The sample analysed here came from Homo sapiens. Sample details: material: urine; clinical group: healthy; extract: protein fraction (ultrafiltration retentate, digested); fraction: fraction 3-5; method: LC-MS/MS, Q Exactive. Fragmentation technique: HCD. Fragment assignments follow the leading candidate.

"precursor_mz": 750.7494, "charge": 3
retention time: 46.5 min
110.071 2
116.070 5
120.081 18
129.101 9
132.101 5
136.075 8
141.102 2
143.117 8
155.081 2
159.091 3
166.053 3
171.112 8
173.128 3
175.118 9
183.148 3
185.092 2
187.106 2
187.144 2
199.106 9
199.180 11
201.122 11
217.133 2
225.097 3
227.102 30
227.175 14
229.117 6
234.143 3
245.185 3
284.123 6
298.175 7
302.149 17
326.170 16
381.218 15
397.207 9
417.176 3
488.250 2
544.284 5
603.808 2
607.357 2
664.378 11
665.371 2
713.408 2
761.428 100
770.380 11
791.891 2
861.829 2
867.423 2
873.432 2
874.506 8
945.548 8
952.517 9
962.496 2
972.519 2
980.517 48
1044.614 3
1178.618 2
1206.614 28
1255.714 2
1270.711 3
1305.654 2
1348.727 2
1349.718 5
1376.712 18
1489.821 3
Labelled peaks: 175.118 y1+ | 607.357 y5+ | 664.378 y6+ | 761.428 y7+ | 381.218 y7++ | 874.506 y8+ | 945.548 y9+ | 1044.614 y10+ | 1270.711 y12+ | 544.284 b4+ | 770.380 b6+ | 867.423 b7+ | 980.517 b8+ | 1206.614 b10+ | 603.808 b10++ | 1376.712 b12+ | 962.496 b8-H2O+ | 952.517 a8+ | 1178.618 a10+ | 1348.727 a12+ | 143.117 internal-VA-CO | 155.081 internal-PG | 171.112 internal-VA | 199.106 internal-PE-CO | 201.122 internal-EV-CO | 227.102 internal-PE | 229.117 internal-EV | 326.170 internal-PEV | 397.207 internal-PEVA | 488.250 internal-PGSFV | 120.081 Imm-F | 136.075 Imm-Y
Possible sequences:
- [-17.0265]-QLYRPEPLPEVALPGSFVVR, probability 99%
Formula: C106H164N26O28
Precursor mass error: +2.5 ppm
Intensity explained: 76%
Bonds covered: 11 of 19
Source protein: Protocadherin-16 (DCHS1, Q96JQ0)
Measured neutral mass: 2249.226 Da
Residues whose order the peaks leave open: Q1-R4, P5-E6, P9-E10, S16-V19